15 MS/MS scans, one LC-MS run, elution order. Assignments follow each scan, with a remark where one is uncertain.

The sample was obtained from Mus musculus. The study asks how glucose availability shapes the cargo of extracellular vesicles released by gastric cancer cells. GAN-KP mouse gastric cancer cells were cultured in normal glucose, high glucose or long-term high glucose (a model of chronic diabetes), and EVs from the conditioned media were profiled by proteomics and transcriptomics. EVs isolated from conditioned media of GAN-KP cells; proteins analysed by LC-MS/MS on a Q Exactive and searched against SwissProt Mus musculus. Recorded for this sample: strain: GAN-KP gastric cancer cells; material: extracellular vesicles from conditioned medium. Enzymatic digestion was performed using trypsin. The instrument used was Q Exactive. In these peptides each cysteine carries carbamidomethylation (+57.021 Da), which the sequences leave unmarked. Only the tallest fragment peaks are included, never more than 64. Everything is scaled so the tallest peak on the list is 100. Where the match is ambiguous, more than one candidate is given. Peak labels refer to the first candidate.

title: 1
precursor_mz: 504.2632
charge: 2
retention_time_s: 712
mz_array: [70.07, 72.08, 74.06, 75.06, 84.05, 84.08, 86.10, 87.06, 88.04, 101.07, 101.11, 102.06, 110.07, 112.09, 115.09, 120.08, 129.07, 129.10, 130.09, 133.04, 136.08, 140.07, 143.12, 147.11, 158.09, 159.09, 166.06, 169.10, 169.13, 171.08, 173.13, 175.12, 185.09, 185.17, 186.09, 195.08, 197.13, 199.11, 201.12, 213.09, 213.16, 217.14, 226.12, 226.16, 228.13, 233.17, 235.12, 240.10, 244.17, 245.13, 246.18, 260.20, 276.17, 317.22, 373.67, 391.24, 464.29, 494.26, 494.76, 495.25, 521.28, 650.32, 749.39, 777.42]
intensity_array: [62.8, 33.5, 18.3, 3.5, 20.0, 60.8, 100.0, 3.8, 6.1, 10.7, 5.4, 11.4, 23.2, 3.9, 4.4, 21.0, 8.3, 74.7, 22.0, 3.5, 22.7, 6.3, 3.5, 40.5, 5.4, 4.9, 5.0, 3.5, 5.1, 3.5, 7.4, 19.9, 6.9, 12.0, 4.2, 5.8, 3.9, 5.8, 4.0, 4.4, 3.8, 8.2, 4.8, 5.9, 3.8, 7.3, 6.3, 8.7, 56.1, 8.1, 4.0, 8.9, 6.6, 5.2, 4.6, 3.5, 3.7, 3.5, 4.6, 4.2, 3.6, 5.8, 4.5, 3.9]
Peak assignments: -
Possible identities: no reliable match

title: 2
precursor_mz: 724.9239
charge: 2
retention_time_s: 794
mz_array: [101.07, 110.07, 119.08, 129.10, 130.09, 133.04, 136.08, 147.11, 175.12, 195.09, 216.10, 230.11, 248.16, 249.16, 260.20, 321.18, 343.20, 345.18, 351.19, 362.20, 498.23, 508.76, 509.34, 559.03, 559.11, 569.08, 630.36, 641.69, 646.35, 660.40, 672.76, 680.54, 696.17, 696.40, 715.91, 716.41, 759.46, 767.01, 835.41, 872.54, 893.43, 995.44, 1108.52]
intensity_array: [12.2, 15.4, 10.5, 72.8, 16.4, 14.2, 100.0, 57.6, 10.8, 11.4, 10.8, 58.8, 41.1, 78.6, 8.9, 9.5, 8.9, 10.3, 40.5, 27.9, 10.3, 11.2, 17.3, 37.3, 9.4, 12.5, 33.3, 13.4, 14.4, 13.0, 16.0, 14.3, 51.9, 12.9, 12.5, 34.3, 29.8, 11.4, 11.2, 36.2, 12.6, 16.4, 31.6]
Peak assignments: -
Possible identities: unassigned

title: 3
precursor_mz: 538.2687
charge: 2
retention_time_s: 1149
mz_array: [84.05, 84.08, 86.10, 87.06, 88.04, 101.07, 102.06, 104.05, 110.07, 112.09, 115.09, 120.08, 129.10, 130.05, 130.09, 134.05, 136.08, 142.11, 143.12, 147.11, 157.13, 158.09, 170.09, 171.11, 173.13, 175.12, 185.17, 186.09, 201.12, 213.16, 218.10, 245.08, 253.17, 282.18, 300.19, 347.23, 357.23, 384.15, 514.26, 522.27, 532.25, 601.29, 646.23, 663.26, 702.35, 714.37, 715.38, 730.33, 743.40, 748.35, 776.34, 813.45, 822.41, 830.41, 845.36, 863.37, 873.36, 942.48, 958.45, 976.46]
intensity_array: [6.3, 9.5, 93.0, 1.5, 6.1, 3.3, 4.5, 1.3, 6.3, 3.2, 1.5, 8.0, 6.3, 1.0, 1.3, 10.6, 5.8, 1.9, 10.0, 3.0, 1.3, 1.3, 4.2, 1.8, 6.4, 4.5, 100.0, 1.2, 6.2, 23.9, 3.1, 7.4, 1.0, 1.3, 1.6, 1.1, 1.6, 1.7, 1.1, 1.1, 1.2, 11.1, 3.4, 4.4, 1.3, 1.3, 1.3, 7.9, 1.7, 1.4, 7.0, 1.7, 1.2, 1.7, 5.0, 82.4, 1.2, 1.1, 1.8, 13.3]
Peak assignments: -
Possible identities: unassigned

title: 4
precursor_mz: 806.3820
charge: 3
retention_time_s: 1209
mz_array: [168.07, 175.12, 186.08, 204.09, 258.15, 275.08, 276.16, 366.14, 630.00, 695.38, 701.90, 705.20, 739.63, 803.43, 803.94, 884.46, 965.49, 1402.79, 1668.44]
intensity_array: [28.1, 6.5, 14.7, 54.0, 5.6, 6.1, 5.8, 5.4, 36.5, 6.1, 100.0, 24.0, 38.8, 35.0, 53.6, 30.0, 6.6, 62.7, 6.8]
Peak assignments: -
Possible identities: no reliable match

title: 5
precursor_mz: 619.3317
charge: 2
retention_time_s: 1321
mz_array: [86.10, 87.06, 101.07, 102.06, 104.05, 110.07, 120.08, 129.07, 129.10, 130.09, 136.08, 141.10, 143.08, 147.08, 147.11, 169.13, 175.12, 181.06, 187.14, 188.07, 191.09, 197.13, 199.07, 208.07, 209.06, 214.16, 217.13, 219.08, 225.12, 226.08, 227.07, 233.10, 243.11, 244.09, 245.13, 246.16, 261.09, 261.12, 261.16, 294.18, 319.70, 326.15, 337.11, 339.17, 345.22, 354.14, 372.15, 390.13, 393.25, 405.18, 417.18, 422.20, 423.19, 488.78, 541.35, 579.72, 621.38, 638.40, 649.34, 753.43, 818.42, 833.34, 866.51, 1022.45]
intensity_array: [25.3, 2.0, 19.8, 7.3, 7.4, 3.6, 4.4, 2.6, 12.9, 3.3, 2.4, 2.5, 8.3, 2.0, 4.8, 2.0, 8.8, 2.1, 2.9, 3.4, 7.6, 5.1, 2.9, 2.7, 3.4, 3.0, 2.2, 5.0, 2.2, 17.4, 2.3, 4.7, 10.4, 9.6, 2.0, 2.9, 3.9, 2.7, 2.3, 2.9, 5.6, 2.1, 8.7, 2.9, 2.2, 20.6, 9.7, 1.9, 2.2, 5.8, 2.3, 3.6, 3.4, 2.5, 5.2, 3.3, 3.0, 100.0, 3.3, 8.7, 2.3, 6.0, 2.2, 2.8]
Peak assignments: -
Possible identities: unknown

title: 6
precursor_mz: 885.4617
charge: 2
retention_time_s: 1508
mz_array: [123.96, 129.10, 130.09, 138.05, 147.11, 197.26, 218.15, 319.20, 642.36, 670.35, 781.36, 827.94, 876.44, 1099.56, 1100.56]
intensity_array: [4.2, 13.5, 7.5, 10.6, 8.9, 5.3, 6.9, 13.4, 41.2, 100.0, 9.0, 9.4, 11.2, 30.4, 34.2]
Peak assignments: -
Possible identities: no peptide assigned

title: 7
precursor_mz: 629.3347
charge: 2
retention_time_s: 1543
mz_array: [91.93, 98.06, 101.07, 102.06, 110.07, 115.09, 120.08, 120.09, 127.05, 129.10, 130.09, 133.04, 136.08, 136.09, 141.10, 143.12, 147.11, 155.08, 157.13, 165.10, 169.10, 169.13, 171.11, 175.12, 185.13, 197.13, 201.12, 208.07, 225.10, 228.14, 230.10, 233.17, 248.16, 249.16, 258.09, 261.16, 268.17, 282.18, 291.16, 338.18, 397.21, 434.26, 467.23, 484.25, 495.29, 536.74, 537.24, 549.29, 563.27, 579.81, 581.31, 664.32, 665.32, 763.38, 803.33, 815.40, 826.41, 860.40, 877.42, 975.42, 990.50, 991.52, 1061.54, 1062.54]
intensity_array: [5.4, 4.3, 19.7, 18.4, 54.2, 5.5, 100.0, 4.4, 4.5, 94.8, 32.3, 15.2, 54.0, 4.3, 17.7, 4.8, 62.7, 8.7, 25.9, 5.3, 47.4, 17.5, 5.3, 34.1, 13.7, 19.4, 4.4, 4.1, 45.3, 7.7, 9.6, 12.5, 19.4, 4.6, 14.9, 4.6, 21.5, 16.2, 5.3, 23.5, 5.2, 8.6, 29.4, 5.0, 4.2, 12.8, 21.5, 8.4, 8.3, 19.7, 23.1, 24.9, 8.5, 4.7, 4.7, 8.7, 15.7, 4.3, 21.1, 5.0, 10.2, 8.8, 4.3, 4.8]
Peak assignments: -
Possible identities: no confident match

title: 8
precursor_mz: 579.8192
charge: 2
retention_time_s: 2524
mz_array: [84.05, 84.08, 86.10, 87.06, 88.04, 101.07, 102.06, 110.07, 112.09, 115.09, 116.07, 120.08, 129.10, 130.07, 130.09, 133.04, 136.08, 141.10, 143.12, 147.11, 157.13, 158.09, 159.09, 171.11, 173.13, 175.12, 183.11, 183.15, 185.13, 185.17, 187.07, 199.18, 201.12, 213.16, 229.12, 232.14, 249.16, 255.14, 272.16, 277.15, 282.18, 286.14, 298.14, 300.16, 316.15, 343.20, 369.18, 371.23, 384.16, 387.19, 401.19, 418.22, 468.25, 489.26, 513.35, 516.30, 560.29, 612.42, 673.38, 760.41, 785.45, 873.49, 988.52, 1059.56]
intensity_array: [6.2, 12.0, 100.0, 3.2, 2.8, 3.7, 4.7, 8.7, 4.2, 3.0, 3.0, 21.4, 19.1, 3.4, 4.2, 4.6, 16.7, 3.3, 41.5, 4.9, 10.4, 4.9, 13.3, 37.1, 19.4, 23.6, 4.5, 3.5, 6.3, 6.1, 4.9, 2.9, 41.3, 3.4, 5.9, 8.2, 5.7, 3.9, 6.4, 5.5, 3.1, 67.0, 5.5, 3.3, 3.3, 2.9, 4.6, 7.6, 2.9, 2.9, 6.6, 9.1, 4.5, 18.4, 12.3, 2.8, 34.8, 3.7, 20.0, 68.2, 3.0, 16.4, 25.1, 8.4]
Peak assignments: -
Possible identities: not identified

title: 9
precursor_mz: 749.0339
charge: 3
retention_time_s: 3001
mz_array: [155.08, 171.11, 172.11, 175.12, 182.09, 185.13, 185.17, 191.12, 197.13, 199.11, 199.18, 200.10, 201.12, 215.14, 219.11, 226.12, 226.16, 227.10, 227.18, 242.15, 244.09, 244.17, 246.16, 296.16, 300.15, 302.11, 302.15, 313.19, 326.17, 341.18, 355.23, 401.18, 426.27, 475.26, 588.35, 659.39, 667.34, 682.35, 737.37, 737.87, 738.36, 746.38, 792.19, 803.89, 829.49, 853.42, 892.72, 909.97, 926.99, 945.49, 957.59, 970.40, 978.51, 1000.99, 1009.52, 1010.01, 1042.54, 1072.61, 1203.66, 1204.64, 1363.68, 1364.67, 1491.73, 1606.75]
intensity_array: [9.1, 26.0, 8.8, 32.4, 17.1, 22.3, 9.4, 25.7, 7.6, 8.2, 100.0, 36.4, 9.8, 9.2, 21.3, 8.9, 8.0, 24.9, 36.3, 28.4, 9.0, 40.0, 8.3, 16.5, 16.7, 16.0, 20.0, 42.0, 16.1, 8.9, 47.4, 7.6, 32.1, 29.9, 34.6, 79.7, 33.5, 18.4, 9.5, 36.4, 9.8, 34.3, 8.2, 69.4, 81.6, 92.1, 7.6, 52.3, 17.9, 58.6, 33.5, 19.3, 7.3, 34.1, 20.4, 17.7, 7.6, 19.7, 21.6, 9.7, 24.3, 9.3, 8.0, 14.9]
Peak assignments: -
Possible identities: no peptide assigned

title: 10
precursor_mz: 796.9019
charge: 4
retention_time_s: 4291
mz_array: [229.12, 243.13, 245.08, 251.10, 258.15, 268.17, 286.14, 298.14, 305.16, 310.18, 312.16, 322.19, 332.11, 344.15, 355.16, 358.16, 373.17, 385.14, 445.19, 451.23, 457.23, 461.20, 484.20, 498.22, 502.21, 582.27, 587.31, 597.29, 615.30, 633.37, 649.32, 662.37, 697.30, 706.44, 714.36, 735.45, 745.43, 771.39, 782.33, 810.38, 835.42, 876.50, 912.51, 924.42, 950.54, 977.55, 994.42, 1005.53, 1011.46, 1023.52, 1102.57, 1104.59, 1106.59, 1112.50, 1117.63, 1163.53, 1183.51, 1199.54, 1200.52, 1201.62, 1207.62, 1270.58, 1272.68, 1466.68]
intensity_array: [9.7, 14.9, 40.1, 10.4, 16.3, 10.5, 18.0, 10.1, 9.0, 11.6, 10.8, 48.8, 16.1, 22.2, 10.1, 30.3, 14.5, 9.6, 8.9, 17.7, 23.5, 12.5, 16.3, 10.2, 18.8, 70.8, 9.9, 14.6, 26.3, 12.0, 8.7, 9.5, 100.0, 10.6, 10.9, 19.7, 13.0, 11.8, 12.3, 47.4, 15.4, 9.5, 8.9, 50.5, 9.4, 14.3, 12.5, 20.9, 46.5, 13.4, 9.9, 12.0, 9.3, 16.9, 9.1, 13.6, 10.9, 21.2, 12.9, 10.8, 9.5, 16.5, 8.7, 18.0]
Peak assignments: -
Possible identities: not identified

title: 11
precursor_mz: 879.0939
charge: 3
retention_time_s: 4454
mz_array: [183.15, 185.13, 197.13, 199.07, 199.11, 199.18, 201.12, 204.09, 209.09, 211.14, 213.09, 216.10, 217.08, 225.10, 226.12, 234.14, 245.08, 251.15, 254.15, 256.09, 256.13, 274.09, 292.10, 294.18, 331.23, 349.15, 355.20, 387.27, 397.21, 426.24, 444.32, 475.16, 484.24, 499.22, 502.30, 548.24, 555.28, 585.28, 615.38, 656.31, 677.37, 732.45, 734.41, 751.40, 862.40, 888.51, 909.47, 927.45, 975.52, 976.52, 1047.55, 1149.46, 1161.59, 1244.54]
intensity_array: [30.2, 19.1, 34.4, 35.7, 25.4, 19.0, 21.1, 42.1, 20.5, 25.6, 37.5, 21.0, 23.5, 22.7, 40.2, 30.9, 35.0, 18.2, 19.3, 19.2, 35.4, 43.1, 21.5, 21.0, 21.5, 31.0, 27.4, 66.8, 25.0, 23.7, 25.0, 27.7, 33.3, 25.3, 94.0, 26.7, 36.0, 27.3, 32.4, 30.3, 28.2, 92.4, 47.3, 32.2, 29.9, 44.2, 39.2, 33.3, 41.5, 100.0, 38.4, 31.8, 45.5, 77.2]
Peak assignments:
185.13,b2
254.15,b3-H2O
387.27,y3
502.30,y4
615.38,y5
975.52,y8
1161.59,y10
Possible identities:
* ALSCQEVTEDEVLDASCLLDVLR: 0.90

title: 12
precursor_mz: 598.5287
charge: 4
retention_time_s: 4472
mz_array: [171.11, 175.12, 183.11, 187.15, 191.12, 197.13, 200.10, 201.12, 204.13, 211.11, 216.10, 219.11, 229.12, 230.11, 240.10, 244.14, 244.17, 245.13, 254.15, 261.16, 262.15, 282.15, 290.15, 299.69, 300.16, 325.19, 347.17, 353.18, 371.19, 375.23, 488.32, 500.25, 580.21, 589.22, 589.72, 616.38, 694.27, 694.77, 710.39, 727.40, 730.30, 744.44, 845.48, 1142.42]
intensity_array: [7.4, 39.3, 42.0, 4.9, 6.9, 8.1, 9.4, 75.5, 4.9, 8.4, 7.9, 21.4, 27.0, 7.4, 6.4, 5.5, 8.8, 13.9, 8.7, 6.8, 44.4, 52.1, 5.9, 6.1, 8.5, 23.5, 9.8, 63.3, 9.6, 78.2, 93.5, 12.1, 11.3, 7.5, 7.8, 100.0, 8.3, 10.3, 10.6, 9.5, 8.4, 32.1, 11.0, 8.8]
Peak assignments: -
Possible identities: no reliable match

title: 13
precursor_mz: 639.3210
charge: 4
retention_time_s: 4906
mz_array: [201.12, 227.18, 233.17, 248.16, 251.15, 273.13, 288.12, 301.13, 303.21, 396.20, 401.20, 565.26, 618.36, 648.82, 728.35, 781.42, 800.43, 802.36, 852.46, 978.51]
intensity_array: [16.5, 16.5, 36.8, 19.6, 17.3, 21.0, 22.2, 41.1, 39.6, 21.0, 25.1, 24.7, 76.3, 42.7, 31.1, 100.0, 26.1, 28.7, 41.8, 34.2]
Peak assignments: -
Possible identities: no peptide assigned

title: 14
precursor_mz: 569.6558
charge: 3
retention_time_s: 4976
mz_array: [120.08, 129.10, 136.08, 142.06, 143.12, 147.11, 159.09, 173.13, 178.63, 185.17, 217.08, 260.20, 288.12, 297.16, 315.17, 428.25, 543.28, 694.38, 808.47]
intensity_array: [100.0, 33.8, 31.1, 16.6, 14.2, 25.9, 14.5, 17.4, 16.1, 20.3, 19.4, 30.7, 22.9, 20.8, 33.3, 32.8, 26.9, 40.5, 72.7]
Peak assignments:
120.08,imm F
129.10,y1-H2O
147.11,y1
173.13,a2
217.08,internal TD
260.20,y2
288.12,internal TDA
297.16,b3-H2O
315.17,b3
428.25,b4
694.38,y6
Possible identities:
* ISNLIDIMITDAFLK: 0.90

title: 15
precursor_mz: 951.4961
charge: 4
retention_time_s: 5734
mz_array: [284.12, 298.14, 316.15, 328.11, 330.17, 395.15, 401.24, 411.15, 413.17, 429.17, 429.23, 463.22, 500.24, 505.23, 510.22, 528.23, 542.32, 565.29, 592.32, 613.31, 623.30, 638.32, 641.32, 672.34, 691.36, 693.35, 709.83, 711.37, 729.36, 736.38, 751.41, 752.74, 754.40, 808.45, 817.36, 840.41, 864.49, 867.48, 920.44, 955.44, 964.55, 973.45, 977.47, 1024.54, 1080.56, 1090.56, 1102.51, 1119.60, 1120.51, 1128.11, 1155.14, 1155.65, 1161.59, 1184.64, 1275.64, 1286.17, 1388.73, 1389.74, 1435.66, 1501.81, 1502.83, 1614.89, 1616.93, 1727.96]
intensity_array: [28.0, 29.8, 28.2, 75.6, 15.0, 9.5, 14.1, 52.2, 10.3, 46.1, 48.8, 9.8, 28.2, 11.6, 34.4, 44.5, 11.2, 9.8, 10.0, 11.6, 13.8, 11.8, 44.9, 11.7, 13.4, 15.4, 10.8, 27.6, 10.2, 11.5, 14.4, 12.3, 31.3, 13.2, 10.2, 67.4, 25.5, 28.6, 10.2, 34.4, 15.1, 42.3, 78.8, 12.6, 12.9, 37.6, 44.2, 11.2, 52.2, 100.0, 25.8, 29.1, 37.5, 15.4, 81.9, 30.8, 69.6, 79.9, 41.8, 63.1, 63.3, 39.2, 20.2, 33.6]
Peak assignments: -
Possible identities: unidentified